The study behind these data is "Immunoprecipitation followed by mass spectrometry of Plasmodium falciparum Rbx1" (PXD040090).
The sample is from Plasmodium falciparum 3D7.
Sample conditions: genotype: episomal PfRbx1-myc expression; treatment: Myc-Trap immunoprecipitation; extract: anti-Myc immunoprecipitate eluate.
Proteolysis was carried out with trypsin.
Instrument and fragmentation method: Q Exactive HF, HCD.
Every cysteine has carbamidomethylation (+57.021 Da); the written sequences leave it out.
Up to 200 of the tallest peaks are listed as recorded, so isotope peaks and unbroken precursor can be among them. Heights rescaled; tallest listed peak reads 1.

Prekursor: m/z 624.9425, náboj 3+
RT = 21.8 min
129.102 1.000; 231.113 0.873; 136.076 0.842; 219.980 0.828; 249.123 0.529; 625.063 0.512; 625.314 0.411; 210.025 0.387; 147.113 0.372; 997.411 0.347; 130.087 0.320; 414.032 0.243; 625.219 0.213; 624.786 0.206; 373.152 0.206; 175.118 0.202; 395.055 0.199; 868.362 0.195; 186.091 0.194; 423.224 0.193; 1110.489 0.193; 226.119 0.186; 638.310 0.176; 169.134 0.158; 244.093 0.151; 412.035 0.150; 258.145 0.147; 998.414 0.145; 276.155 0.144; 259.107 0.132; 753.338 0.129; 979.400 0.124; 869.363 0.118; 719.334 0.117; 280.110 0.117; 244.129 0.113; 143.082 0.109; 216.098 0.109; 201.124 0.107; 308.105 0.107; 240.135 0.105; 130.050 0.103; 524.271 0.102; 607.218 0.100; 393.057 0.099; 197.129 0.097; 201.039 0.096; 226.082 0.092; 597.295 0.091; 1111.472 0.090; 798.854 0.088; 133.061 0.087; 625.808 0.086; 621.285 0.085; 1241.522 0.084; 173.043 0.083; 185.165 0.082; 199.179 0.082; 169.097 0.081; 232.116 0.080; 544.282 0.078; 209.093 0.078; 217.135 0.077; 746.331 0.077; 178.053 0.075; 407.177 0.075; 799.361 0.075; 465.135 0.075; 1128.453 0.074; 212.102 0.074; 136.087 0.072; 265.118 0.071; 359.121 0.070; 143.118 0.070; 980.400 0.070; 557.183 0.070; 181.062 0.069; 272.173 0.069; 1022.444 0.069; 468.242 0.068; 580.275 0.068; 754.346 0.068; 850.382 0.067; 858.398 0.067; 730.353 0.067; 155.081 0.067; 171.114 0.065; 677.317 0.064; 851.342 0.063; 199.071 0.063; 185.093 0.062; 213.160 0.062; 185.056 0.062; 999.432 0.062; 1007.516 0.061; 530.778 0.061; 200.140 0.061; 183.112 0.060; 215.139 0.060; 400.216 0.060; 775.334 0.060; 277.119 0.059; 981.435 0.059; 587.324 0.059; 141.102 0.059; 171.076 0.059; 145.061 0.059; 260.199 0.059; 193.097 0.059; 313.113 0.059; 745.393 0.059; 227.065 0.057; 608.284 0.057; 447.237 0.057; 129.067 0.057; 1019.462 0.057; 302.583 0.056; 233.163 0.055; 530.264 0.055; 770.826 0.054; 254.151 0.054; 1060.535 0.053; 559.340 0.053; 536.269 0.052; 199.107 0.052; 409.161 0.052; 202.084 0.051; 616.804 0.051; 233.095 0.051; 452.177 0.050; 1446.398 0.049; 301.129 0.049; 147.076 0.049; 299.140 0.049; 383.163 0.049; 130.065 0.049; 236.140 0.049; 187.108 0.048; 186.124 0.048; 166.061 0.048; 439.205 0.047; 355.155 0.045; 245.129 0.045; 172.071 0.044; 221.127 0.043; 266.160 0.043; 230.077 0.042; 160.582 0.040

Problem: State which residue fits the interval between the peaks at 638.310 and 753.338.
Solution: Peak-to-peak difference 115.028; matches aspartate (D), residue mass 115.027.

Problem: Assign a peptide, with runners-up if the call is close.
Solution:
  EFNEDKIEDDNTFEK	firm

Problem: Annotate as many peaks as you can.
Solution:
| m/z | ion |
|---|---|
| 129.102 | y_1-H2O |
| 249.123 | a_2 |
| 147.113 | y_1 |
| 997.411 | y_8 |
| 130.087 | y_1-NH3 |
| 373.152 | b_3-H2O |
| 868.362 | y_7 |
| 423.224 | y_3 |
| 1110.489 | y_9 |
| 638.310 | y_5 |
| 258.145 | y_2-H2O |
| 998.414 | y_8 iso1 |
| 276.155 | y_2 |
| 259.107 | b_2-H2O |
| 753.338 | y_6 |
| 979.400 | y_8-H2O |
| 869.363 | y_7 iso1 |
| 524.271 | y_4 |
| 798.854 | y_13 2+ |
| 621.285 | y_5-NH3 |
| 799.361 | y_13 2+ iso1 |
| 359.121 | internal-NED |
| 980.400 | y_8-H2O iso1 |
| 754.346 | y_6 iso1 |
| 858.398 | b_7-H2O |
| 677.317 | y_11 2+ |
| 851.342 | y_7-NH3 |
| 277.119 | b_2 |

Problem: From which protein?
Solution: DNA methyltransferase 1-associated protein 1, putative (PF3D7_0628600, C6KTC1), residues 89 to 103.

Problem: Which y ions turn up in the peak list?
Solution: y1, y2, y3, y4, y5, y6, y7, y8, y9, y11 and y13.